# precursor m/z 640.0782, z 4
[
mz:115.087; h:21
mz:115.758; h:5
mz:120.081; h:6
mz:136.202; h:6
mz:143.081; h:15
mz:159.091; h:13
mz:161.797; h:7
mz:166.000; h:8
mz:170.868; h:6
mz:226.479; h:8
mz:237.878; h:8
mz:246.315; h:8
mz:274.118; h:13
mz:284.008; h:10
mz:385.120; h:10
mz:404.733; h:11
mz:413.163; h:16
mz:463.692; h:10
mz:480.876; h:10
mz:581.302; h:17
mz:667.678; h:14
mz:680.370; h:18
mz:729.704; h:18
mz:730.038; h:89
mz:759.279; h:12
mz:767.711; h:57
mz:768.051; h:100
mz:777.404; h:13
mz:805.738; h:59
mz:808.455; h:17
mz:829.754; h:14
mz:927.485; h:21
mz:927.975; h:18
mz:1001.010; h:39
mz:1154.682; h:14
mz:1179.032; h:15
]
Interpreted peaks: y(5) at 581.302, y(6) at 680.370, y(7) at 808.455, y(7)²⁺ at 404.733, y(14)²⁺ at 777.404, y(17)²⁺ at 927.485, y(18)²⁺ at 1001.010, y(18)³⁺ at 667.678, y(19)³⁺ at 729.704, y(20)³⁺ at 768.051, y(21)³⁺ at 805.738, b(2) at 143.081, a(2) at 115.087, imm. F at 120.081, imm. W at 159.091
Top candidate: AAIDWFDGKEFSGN[Deamidated]PIKVSFATR [favoured]; alternatively AAIDWFDGKEFSGNPIKVSFATR at M+1 [outside chance]
Either deamidation, or the instrument picked a heavier isotope.
Protein's organism: Homo sapiens

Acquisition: The sample material stems from Homo sapiens. Proteins were proteolysed with trypsin. The data were collected using HCD fragmentation.